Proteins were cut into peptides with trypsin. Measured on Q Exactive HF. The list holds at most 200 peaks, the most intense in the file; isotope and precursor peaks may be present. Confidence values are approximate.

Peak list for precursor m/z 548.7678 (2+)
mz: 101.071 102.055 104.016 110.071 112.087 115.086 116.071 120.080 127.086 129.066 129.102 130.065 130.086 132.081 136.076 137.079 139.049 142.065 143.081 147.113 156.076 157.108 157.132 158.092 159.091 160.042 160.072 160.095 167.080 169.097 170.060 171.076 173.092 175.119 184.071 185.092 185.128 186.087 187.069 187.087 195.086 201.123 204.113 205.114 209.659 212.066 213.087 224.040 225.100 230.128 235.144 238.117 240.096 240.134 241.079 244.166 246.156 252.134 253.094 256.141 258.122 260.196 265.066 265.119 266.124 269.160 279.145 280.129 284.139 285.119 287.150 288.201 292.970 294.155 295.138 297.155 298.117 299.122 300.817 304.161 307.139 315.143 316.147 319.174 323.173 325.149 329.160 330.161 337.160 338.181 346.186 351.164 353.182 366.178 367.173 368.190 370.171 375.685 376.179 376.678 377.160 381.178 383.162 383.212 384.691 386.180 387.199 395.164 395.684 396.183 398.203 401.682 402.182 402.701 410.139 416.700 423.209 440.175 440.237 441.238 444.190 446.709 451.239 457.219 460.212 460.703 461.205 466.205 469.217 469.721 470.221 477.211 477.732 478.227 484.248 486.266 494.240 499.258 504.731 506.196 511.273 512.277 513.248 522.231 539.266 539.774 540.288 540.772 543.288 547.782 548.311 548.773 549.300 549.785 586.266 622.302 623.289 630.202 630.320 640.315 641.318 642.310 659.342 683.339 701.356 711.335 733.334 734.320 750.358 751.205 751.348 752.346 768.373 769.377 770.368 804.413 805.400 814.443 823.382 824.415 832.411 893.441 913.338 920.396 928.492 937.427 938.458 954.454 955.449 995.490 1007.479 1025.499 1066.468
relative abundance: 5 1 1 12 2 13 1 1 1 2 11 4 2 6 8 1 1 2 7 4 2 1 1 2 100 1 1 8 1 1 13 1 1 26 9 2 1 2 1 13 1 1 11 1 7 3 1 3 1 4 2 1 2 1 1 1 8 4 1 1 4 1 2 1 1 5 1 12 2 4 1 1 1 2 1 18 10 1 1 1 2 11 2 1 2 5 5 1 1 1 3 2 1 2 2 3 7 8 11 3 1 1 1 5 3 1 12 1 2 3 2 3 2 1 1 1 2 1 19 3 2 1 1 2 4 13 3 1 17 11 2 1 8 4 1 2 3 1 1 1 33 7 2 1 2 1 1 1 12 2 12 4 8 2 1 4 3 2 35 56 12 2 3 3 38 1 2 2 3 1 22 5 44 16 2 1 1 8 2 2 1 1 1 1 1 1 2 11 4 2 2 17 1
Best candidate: AAWQEAGHAR (confident, 99%)
PTMs: none; Formula: C47H69N17O14; Calculated mass: 1095.5210 Da; Explained intensity: 55%; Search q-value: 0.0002; Precursor neutral mass: 1095.521 Da; Residues the ladder does not order: none
Annotation: 101.07: immonium Q | 102.06: immonium E | 110.07: immonium H | 112.09: immonium R-NH3 | 115.09: a2 | 129.07: AG internal | 143.08: b2 | 157.11: y1-H2O | 158.09: y1-NH3 | 159.09: immonium W | 160.10: immonium W isotope | 175.12: y1 | 195.09: GH internal | 230.13: AW-CO internal | 246.16: y2 | 256.14: y5++ | 258.12: AW internal | 266.12: AGH internal | 287.15: WQ-CO internal | 315.14: WQ internal | 316.15: WQ internal isotope | 329.16: b3 | 330.16: b3 isotope | 337.16: AGHA internal | 375.69: y7-H2O++ | 376.18: y7-NH3++ | 376.68: y7-NH3++ isotope | 383.21: y3 | 384.69: y7++ | 386.18: AWQ internal | 395.16: EAGH internal | 423.21: y4-NH3 | 440.24: y4 | 441.24: y4 isotope | 444.19: WQE internal | 457.22: b4 | 469.22: y8-NH3++ | 469.72: y8-NH3++ isotope | 470.22: y8-NH3++ 2nd isotope | 477.73: y8++ | 504.73: y9-NH3++ | 511.27: y5 | 512.28: y5 isotope | 513.25: y9++ | 586.27: b5 | 622.30: y6-H2O | 623.29: y6-NH3 | 640.32: y6 | 641.32: y6 isotope | 750.36: y7-H2O | 751.35: y7-NH3 | 752.35: y7-NH3 isotope | 768.37: y7 | 769.38: y7 isotope | 937.43: y8-NH3 | 954.45: y8 | 955.45: y8 isotope | 1007.48: y9-H2O | 1025.50: y9